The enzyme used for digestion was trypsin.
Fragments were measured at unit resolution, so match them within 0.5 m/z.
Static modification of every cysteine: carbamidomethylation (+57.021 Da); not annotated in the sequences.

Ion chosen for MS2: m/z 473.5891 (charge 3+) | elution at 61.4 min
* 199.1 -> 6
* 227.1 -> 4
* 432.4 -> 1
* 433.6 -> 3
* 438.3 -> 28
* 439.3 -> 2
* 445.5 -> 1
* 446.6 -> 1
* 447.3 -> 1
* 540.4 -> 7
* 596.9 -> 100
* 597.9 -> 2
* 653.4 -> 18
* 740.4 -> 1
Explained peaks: [(740.4, "y6"), (540.4, "y9++ +MAH"), (596.9, "y10++ +L"), (653.4, "y11++ +L"), (227.1, "b2 +IL"), (199.1, "a2")]
Sequence: ILLMAHMDTVFK, probability 90%
Mods: none
Theoretical neutral mass: 1417.7462 Da
Precursor mass error: -0.5 ppm
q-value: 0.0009
Observed mass: 1417.745 Da
Order taken from the database: M4-H6, M7-K12